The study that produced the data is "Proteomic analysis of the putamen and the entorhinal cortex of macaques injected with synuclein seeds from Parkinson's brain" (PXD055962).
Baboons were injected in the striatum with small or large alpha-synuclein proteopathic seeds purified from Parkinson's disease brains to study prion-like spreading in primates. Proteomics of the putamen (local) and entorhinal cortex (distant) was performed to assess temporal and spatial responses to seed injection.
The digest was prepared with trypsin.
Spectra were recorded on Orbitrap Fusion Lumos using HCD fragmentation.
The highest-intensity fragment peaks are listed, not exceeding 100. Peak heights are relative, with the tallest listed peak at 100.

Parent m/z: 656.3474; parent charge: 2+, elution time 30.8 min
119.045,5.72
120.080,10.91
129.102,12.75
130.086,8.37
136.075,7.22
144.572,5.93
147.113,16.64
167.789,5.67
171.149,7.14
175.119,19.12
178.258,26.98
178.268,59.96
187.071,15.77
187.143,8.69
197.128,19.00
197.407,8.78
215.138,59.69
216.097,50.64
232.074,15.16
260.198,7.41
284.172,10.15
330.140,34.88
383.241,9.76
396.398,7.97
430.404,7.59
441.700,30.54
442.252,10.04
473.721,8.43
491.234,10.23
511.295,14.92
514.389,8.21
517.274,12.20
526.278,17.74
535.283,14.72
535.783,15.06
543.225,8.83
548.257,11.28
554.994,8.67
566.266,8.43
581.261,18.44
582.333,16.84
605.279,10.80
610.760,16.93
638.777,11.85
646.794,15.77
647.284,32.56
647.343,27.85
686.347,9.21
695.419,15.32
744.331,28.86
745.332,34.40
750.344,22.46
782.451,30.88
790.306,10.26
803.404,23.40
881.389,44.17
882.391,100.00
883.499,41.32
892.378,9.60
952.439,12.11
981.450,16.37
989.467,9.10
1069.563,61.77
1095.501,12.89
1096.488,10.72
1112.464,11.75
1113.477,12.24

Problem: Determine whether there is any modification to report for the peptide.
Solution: None.

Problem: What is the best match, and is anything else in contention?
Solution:
* EIGETSLAQVHK | 99%

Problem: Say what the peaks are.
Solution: [(147.113, "y1"), (284.172, "y2"), (383.241, "y3"), (511.295, "y4"), (582.333, "y5"), (695.419, "y6"), (782.451, "y7"), (883.499, "y8"), (442.252, "y8^2"), (1069.563, "y10"), (535.283, "y10^2"), (129.102, "y1-18"), (130.086, "y1-17"), (526.278, "y10-18^2"), (215.138, "a2"), (647.343, "prec-18^2"), (535.783, "y10^2 M+1")]

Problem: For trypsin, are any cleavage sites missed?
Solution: No missed sites.

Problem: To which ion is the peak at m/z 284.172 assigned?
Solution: m/z 284.172 is y2: the last 2 residues (HK), charge 1+.